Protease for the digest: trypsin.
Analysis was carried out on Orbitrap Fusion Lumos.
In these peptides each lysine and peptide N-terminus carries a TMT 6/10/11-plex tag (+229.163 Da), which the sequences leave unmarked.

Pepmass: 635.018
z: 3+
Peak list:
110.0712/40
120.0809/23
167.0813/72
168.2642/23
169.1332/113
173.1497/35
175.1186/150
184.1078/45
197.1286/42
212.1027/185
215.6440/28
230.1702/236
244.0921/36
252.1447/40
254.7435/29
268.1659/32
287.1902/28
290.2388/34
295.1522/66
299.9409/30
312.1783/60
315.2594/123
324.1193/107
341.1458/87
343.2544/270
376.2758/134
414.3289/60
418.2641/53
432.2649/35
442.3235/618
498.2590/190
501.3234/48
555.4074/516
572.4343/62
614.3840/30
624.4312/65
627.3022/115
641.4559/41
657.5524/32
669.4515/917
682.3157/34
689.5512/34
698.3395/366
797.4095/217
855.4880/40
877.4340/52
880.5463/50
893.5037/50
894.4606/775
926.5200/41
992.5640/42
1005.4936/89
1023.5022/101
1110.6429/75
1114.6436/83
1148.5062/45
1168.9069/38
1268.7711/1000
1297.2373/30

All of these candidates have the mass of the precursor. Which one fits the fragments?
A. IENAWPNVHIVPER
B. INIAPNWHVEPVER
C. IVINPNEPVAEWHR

C, IVINPNEPVAEWHR. b and y ions matched: 2 for A, 2 for B and 13 for C.

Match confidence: 99%
Marked peaks: imm. H = 110.0712 | internal PV-CO = 169.1332 | y1+ = 175.1186 | internal NP-CO = 184.1078 | internal PV = 197.1286 | internal NP = 212.1027 | intact tag = 230.1702 | internal NE = 244.0921 | internal PVA = 268.1659 | y2-NH3+ = 295.1522 | y2+ = 312.1783 | a1+ = 315.2594 | internal PNE = 341.1458 | b1+ = 343.2544 | a2+ = 414.3289 | b2+ = 442.3235 | y3+ = 498.2590 | b3+ = 555.4074 | y4+ = 627.3022 | a4+ = 641.4559 | b4+ = 669.4515 | y5+ = 698.3395 | y6+ = 797.4095 | y7-NH3+ = 877.4340 | b6+ = 880.5463 | y7+ = 894.4606 | b7-NH3+ = 992.5640 | y8-H2O+ = 1005.4936 | y8+ = 1023.5022